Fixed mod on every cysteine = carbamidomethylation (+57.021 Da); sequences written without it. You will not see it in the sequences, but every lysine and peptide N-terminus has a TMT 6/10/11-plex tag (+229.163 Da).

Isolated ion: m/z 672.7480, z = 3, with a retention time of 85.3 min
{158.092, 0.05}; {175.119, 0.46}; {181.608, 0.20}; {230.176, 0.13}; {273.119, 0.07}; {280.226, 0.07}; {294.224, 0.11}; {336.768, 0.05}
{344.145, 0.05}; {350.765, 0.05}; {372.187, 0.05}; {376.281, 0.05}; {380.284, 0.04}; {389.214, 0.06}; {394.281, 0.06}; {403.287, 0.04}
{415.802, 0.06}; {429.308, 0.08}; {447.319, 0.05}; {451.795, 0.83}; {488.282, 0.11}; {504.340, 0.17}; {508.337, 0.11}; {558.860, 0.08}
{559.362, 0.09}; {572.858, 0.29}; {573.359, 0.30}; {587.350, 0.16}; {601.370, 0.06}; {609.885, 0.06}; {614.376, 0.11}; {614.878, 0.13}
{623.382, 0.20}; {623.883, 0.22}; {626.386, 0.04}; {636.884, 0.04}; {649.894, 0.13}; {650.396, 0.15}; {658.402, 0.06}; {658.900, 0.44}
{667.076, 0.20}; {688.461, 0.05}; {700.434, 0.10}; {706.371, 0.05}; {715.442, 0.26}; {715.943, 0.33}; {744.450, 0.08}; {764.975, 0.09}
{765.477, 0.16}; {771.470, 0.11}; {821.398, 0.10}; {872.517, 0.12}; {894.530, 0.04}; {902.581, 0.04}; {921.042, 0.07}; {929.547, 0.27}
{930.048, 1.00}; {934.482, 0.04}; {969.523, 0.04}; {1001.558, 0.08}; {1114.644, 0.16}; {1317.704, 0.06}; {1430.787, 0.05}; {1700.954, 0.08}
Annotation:
451.795: b4(2+)
175.119: y1
658.900: b8(2+)
715.943: b9(2+) iso1
573.359: b6(2+) iso1
572.858: b6(2+)
715.442: b9(2+)
623.883: b7(2+) iso1
623.382: b7(2+)
667.076: parent-NH3(3+)
587.350: y5
1114.644: y10
650.396: b8-NH3(2+)
614.878: b7-NH3(2+)
649.894: b8-H2O(2+)
872.517: y8
614.376: b7-H2O(2+)
294.224: b1(2+)
488.282: y4
508.337: b5(2+)
771.470: y7
700.434: y6
764.975: b10(2+)
1001.558: y9
273.119: y2-NH3
394.281: b3(2+)
389.214: y3
372.187: y3-NH3
158.092: y1-NH3
350.765: b2(2+)
902.581: b4
Rank 1: KLSDLETAIVVVDR
Probability correct: 0.99
Next best: none
Formula: C84[13C]8H160N20[15N]2O27; Matched intensity: 61%; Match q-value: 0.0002; Precursor neutral mass: 2015.222 Da; Stretches of unproven order: V12-D13

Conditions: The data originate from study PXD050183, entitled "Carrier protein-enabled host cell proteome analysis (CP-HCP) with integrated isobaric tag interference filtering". The sample derives from Escherichia coli. Conditions of this sample: strain: DH5-alpha; material: cell lysate digest; medium: LB broth. The proteins had been digested by trypsin. Mass spectrometer Orbitrap Fusion, fragmentation HCD.